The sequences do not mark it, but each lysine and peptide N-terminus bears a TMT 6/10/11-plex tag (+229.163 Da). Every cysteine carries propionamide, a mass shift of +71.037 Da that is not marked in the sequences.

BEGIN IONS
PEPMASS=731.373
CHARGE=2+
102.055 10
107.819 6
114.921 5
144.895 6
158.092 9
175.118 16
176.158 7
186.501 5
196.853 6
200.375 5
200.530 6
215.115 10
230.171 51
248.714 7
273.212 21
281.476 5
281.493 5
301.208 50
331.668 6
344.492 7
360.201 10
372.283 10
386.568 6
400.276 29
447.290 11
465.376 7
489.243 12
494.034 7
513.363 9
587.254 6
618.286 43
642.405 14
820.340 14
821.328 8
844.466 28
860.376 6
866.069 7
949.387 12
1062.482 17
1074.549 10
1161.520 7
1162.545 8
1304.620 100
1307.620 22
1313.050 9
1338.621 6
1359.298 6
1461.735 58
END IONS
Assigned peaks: y1 at 175.118, y3 at 360.201, y4 at 489.243, y5 at 618.286, y7 at 820.340, y8 at 949.387, y9 at 1062.482, b1 at 301.208, b2 at 400.276, b3 at 513.363, b4 at 642.405, b6 at 844.466, y1-NH3 at 158.092, y2-NH3 at 215.115, a1 at 273.212, a2 at 372.283, prec at 1461.735, imm(E) at 102.055, tag ion at 230.171
Peptide: AVIESDEEQGR
How sure: 0.99
Lower-ranked matches: none
Modified residues: only the fixed ones; Formula: C57[13C]4H101N16[15N]O24; Monoisotopic mass: 1460.7310 Da; Explained intensity: 58%; Bonds covered: 8 of 10; From protein: Secernin-1 (Scrn1, Q9CZC8); Location: 356-366; Observed mass: 1460.731 Da; Order not shown by the fragments: S5-D6, Q9-G10

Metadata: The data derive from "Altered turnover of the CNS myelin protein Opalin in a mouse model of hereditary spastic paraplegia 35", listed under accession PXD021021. The sample was taken from Mus musculus. Sample conditions: material: brain myelin; mixed conditions: wild type and FA2H knockout at 6, 13 and 17 months. The peptides result from digestion with trypsin. Which instrument? LTQ Orbitrap Velos. Fragment m/z values are singly charged equivalents where a charge could be assigned, and as recorded otherwise.